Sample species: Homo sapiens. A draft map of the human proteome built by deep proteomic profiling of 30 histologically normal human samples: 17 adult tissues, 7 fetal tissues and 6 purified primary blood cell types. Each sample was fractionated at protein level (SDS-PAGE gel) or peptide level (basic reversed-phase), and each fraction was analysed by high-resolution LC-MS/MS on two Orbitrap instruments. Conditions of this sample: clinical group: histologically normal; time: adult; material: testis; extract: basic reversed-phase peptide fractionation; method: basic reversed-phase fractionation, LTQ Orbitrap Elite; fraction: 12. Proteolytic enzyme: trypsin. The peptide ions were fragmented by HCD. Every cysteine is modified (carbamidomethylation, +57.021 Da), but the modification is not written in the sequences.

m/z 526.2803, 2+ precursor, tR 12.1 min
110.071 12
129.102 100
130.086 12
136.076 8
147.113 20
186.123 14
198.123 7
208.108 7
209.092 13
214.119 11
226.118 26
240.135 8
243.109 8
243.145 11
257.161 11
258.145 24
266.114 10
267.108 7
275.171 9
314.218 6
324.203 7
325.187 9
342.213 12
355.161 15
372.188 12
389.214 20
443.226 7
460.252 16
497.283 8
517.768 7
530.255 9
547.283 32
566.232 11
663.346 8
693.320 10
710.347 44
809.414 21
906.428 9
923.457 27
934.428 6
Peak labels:
  147.113 y_1
  275.171 y_2
  389.214 y_3
  460.252 y_4
  547.283 y_5
  710.347 y_6
  809.414 y_7
  923.457 y_8
  243.145 b_2
  342.213 b_3
  663.346 b_6
  129.102 y_1-H2O
  130.086 y_1-NH3
  257.161 y_2-H2O
  258.145 y_2-NH3
  372.188 y_3-NH3
  443.226 y_4-NH3
  530.255 y_5-NH3
  693.320 y_6-NH3
  906.428 y_8-NH3
  226.118 b_2-NH3
  324.203 b_3-H2O
  325.187 b_3-NH3
  314.218 a_3
  517.768 parent-NH3++
  186.123 int. NV-CO
  214.119 int. NV
  243.109 int. NQ
  136.076 Imm-Y
Possible peptides: {"KNVYSANQK": "99%"}
Elemental formula: C45H74N14O15
Monoisotopic mass: 1050.5458 Da
Mass error: +0.2 ppm
Explained intensity: 83%
Bonds covered: 8 of 8
Protein: Perilipin-2 (PLIN2, Q99541)
Protein positions: 265-273
Protein's organism: Homo sapiens
Precursor neutral mass: 1050.546 Da